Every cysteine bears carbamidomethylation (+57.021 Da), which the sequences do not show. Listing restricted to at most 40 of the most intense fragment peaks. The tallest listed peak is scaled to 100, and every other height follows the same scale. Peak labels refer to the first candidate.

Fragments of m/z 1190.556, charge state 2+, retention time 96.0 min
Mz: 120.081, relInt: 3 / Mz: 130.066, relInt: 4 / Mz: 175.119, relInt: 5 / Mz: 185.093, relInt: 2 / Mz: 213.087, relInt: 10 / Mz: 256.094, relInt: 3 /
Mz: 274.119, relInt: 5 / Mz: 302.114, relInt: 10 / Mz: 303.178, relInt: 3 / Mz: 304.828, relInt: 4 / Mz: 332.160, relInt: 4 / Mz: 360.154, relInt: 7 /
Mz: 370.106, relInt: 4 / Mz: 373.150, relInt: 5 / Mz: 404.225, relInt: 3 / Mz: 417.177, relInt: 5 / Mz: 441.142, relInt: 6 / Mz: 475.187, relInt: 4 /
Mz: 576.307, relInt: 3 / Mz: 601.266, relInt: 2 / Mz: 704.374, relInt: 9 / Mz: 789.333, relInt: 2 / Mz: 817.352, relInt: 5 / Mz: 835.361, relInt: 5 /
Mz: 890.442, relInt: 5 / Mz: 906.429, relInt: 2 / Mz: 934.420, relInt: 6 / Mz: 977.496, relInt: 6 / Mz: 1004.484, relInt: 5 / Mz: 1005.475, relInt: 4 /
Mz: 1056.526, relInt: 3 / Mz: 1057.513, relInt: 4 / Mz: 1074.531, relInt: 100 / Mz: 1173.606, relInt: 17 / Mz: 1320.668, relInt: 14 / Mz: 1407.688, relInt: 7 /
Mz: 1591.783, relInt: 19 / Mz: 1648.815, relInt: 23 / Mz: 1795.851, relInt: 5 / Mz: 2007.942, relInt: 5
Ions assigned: 175.119 (y1), 303.178 (y3), 404.225 (y4), 576.307 (y6), 704.374 (y8), 890.442 (y9), 977.496 (y10), 1074.531 (y11), 1173.606 (y12), 1320.668 (y13), 1407.688 (y14), 1591.783 (y16), 1648.815 (y17), 1795.851 (y18), 2007.942 (y20), 1004.484 (y20^2+), 302.114 (b2), 373.150 (b3), 789.333 (b7), 1056.526 (y11-H2O), 1057.513 (y11-NH3), 274.119 (a2), 185.093 (internal PS), 213.087 (internal PD), 360.154 (internal PDF), 417.177 (internal PDFG), 120.081 (F immonium)
Possible sequences:
1. DWAPDFGPSSFVPSWGATATGAR (confidence 99%)
Modified residues: none
Formula: C109H150N28O33
Calculated mass: 2379.0920 Da
Intensity explained: 85%
Bond coverage: 16 of 22
Measured neutral mass: 2379.097 Da
Order taken from the database: D1-W2, P4-D5, P8-S9, G16-A17, T18-A19, G21-A22

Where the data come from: Sample: Homo sapiens. Sample details: material: liver tissue; method: LC-MS/MS, Q Exactive HF. Fragmentation was done with HCD.